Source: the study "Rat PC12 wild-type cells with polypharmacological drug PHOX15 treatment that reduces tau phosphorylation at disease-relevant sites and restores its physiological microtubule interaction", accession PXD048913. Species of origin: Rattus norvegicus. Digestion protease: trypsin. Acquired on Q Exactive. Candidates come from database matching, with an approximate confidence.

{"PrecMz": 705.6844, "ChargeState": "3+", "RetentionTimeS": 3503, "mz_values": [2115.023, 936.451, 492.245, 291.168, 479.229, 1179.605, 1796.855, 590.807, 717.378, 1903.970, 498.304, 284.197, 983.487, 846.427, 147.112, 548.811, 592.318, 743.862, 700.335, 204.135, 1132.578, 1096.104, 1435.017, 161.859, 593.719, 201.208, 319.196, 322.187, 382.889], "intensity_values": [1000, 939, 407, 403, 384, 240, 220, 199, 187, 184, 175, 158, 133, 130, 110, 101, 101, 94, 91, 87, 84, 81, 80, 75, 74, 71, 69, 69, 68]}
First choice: RLLDEGHDPVHESPVDTAK (probable)
Chemical formula: C90H143N27O32; Calculated mass: 2114.0392 Da; Precursor error: -3.7 ppm; Explained intensity: 45%; Bonds covered: 7 of 18; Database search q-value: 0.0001; Species: Rattus norvegicus; Measured neutral mass: 2114.031 Da; Stretches of unproven order: R1-D4, E5-D8, P9-V10, S13-D16, T17-A18
Peak labels:
mz,ion
936.451,b8
492.245,y9²⁺
1179.605,y11
1796.855,b16
717.378,y7
498.304,b4
983.487,y9
846.427,y8
147.112,y1
1132.578,b10
319.196,y3